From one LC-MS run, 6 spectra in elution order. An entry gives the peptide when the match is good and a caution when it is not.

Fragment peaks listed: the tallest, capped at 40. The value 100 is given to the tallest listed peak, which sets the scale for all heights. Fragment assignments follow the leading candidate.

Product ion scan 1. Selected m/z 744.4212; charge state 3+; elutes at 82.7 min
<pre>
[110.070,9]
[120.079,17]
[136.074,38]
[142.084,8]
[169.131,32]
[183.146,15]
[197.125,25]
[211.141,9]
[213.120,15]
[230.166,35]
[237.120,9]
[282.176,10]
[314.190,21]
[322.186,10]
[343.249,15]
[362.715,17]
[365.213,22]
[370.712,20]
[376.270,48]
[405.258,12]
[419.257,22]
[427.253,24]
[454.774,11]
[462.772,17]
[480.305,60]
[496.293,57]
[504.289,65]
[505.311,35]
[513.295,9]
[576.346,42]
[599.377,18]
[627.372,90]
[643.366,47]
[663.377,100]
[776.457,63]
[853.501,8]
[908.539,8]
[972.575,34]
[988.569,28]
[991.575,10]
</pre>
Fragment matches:
  663.38 y4
  627.37 b3
  504.29 b7-18(2+)
  776.46 y5
  480.31 b2
  376.27 y1
  576.35 y3
  136.07 immonium Y
  230.17 tag ion
  505.31 y2
  972.58 y7
  169.13 internal PV-28
  197.13 internal PV
  427.25 b5(2+)
  314.19 b3(2+)
  370.71 b4(2+)
  599.38 a3
  462.77 b6(2+)
  120.08 immonium F
  343.25 b1
  110.07 immonium H
  513.30 b7(2+)
  853.50 b5
Interpretation: [+229.1629]-IHFP[+15.9949]LATYAPVISAEK[+229.1629]
ID confidence: 45%
Other candidates: [+229.1629]-IHFPLATYAP[+15.9949]VISAEK[+229.1629], probability 20%; [+229.1629]-IH[+15.9949]FPLATYAPVISAEK[+229.1629], probability 5%

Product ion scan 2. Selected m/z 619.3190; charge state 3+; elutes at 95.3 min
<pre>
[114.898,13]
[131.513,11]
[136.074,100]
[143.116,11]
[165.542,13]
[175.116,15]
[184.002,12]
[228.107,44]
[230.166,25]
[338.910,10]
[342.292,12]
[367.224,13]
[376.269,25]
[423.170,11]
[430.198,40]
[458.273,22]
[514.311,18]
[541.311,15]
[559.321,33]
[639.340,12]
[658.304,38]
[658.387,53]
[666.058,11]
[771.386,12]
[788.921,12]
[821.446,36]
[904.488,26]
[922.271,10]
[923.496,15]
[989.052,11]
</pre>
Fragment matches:
  136.07 immonium Y
  658.39 b4
  430.20 y4
  658.30 y6
  821.45 b5
  559.32 b3
  904.49 b6-18
  230.17 tag ion
  458.27 b2
  175.12 y1
  541.31 b3-18
  771.39 y7
Interpretation: [+229.1629]-VETVYTYLLDGES[-18.0106]R
ID confidence: 70%
Other candidates: [+229.1629]-VETVYTYLLDGE[-18.0106]SR, probability 20%

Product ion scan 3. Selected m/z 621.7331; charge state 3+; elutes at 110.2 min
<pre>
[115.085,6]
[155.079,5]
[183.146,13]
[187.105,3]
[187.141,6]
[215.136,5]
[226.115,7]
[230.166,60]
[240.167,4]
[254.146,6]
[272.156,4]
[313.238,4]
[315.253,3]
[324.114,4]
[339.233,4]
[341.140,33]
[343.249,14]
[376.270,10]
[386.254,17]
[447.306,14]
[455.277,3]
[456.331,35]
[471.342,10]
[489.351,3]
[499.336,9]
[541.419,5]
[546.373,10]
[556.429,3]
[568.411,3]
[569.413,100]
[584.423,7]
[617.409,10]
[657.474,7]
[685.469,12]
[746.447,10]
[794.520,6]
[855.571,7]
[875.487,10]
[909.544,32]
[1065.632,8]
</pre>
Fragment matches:
  569.41 b3
  230.17 tag ion
  456.33 b2
  341.14 internal PQD
  909.54 b6
  343.25 b1
  685.47 y4
  471.34 y2-18
  376.27 y1
  1065.63 b8
  226.12 internal PQ
  584.42 y3-18
  855.57 y6
  794.52 b5
  254.15 internal GLT[-18.0106]
  541.42 a3
  315.25 a1
  489.35 y2
Interpretation: [+229.1629]-IIIPQDVGLT[-18.0106]ILK[+229.1629]
ID confidence: 50%
Other candidates: none in contention

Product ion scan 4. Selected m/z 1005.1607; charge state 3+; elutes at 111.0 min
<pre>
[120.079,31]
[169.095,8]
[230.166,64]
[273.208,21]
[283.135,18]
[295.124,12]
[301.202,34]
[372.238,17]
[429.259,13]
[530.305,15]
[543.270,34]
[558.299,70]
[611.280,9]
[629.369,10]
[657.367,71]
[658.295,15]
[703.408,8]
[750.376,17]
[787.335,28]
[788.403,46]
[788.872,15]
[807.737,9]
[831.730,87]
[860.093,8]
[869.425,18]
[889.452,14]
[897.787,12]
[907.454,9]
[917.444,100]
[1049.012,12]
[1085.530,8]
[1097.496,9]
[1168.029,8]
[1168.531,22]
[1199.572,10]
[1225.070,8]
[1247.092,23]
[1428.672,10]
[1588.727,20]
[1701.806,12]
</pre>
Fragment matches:
  917.44 b7
  657.37 b5
  558.30 b4
  230.17 tag ion
  788.40 b6
  301.20 b1
  120.08 immonium F
  787.34 y6
  1247.09 b19(2+)
  273.21 a1
  1588.73 y11
  283.14 internal PAN
  372.24 b2
  530.31 a4
  658.30 y5
  889.45 a7
  429.26 b3
  295.12 y2
  1049.01 y16(2+)
  1701.81 y12
  629.37 a5
  1199.57 b10
  169.10 internal PA
  1085.53 b9
Interpretation: [+229.1629]-AAGEVMEPANLLAEEK[+229.1629]DEDLLFE and a sodium ion in place of a proton (+21.982 Da), position not fixed by the fragments
ID confidence: 90%
Other candidates: none in contention

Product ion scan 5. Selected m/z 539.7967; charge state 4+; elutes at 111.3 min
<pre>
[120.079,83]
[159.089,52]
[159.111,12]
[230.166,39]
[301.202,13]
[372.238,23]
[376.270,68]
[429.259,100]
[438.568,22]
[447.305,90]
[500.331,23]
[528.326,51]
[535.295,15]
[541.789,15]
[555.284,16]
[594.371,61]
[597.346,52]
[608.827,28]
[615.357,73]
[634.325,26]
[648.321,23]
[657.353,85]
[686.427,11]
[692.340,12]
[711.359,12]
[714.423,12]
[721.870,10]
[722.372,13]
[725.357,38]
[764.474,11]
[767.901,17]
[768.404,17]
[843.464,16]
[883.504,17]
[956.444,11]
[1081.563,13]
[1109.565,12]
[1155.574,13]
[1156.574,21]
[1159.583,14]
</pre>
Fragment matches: no ion series assigned
Interpretation: unknown

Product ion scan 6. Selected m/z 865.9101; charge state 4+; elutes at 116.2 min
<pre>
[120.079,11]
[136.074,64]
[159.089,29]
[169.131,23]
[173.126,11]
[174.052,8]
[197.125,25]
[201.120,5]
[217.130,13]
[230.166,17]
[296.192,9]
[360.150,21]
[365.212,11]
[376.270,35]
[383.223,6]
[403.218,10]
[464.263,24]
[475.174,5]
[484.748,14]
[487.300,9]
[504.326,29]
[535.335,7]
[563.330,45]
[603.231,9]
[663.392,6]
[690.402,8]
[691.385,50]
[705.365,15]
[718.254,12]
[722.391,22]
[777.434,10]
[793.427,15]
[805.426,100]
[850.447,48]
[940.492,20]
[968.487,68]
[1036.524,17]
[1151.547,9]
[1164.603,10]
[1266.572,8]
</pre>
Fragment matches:
  805.43 b5
  968.49 b6
  136.07 immonium Y
  691.39 b4
  850.45 y5
  563.33 b3
  376.27 y1
  504.33 y2
  159.09 immonium W
  197.13 internal PV
  464.26 b2
  169.13 internal PV-28
  722.39 y3
  360.15 internal DPF
  940.49 a6
  230.17 tag ion
  1036.52 y6
  793.43 y4
  705.37 y3-17
  718.25 internal PFDQDD
  173.13 internal SI-28
  120.08 immonium F
  777.43 a5
  1164.60 b8
  1151.55 y7
  296.19 internal PVV
  487.30 y2-17
  603.23 internal PFDQD
  1266.57 y8
  535.34 a3
  383.22 internal PVVS
  663.39 a4
  475.17 internal DPFD
  201.12 internal SI
Interpretation: [+229.1629]-SFVQNYPVVSIEDPFDQDDWGAW[+31.9898]QK[+229.1629]
ID confidence: 90%
Other candidates: none in contention

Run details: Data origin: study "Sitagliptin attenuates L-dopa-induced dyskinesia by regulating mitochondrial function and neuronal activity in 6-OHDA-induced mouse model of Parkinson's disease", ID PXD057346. This sample is of Mus musculus origin. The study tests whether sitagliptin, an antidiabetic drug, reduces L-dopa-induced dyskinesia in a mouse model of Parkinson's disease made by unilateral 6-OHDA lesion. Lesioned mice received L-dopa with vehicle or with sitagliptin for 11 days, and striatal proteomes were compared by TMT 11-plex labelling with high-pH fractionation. The sample: run type: fraction series; material: striatum; mixed conditions: vehicle + L-dopa and sitagliptin + L-dopa; fraction: fraction 03. Digestion protease: trypsin. How were the spectra acquired? On Orbitrap Exploris 240, using HCD.